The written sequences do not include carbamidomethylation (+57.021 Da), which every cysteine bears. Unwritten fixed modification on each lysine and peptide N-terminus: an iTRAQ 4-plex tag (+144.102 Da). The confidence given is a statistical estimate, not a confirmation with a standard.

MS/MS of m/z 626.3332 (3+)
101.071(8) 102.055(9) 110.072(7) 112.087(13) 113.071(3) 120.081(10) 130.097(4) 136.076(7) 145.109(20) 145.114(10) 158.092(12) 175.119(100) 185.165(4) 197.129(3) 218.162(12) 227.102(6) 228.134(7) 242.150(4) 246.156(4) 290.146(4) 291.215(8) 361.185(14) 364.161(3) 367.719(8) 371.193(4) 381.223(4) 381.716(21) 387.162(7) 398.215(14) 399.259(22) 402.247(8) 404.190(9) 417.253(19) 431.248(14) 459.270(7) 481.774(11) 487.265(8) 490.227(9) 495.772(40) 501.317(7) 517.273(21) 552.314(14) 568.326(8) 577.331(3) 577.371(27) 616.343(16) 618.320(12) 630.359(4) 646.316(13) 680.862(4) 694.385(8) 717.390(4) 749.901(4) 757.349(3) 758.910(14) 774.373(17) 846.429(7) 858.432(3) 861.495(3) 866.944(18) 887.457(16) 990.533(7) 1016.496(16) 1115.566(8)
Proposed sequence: EESRQLKEEDGLR
Reliability: probable, 85%
Molecular formula: C72[13C]6H133N23[15N]2O28; Precursor error: -6.2 ppm; Source protein: Vesicle-associated membrane protein-associated protein B (Vapb, Q9QY76); Taxon: Mus musculus; Order not fixed by the main ion series: E1-S3, K7-L12
Annotated peaks: {"y(1)": 175.12, "y(7)++": 495.77, "tag ion": 145.11, "b(5)": 774.37, "b(6)": 887.46, "y(9)++": 616.34, "y(8)++": 552.31, "immonium R-NH3": 112.09, "b(4)": 646.32, "y(1)-NH3": 158.09, "b(3)": 490.23, "immonium E": 102.06, "y(10)++": 694.39, "y(7)-NH3++": 487.27, "immonium Q": 101.07, "y(7)": 990.53, "a(1)": 246.16, "b(5)-NH3": 757.35}

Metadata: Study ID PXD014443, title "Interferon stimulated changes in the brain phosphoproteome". The sample was prepared from Mus musculus. The study asks how type I interferon (IFN-α) changes protein phosphorylation in the brain. Primary mouse microglia and astrocytes were treated with IFN-α for 0, 5, 15 and 30 min, and cerebella of transgenic GIFN39 mice with brain-targeted IFN-α production were compared with wild-type mice. Conditions were multiplexed with isobaric labels, and peptides were split into phospho-enriched and non-phosphorylated populations with HILIC fractionation. Digestion: trypsin. Acquired on Q Exactive.